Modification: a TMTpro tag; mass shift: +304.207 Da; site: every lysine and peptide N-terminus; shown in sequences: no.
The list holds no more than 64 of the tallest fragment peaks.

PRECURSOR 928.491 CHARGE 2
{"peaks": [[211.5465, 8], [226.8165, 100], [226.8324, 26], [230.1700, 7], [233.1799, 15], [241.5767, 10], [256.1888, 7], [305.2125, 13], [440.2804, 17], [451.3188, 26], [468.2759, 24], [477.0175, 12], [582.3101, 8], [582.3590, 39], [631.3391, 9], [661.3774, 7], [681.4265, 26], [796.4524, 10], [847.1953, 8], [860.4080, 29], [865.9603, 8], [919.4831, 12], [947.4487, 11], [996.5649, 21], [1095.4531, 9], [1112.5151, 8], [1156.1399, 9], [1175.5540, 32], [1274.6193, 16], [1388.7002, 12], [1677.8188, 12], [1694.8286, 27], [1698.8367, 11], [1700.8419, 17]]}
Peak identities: [(305.2125, "whole tag"), (440.2804, "a1"), (451.3188, "y1"), (468.2759, "b1"), (582.3590, "y2"), (631.3391, "b2"), (681.4265, "y3"), (796.4524, "y4"), (860.4080, "b4"), (919.4831, "precursor-H2O++"), (947.4487, "b5"), (996.5649, "y6"), (1175.5540, "b7"), (1274.6193, "b8"), (1388.7002, "y9")]
Sequences that fit:
1) YYNDSLDVMK, 0.99
PTMs: only the fixed ones
Calculated monoisotopic mass: 1854.9683 Da
Backbone bonds with an ion: 8 of 9
Source protein: Hypthetical protein (Bd2100, Q6MLB4)
Protein's organism: Bdellovibrio bacteriovorus
Observed mass: 1854.967 Da
Residues whose order the peaks leave open: N3-D4

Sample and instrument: The sample is from Bdellovibrio bacteriovorus HD100. The sample: strain: HD100 and K-12 MG1655; material: cell pellet; genotype: wild type; medium: Ca/HEPES buffer. For digestion, trypsin was used. These spectra were measured on Orbitrap Fusion Lumos.